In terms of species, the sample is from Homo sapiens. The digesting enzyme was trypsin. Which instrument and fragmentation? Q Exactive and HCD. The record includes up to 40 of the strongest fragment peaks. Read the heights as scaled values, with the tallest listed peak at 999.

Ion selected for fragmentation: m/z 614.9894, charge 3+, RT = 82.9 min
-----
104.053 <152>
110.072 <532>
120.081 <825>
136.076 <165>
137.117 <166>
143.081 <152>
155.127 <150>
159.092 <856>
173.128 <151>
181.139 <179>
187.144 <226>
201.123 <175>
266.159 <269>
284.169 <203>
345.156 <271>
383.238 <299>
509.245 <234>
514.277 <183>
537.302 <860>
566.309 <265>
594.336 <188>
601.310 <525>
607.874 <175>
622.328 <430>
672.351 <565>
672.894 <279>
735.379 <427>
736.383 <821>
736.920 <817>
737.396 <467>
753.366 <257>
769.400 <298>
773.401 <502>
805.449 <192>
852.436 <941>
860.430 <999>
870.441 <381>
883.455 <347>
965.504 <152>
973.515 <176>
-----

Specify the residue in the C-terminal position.
K (lysine).

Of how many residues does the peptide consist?
Residues: 17.

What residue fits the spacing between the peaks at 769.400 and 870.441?
Taking the difference yields 101.041, in agreement with threonine (T), residue mass 101.048.

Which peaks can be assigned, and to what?
155.127  y1 +K(+8)
284.169  y2 +E
383.238  y3 +V
514.277  y4 +M
601.310  y5 +S
672.351  y6 +A
773.401  y7 +T
860.430  y8 +S
973.515  y9 +I
509.245  b5
622.328  b6 +I
769.400  b7 +F
870.441  b8 +T
137.117  y1-H2O
266.159  y2-H2O
852.436  b8-H2O
965.504  b9-H2O
594.336  a6
173.128  int(IS-CO)
201.123  int(IS)
104.053  immonium M
110.072  immonium H
120.081  immonium F

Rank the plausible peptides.
VNTHGIFTISTASMVEK(+8) (prob. 99%)

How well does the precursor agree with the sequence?
The m/z calculates to 614.9885, so the error is +1.5 ppm.

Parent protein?
Heat shock protein 105 kDa (HSPH1, Q92598), residues 484 to 500.

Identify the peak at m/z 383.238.
m/z: 383.238 | Ion: y3 | Description: the last 3 residues (VEK), charge 1+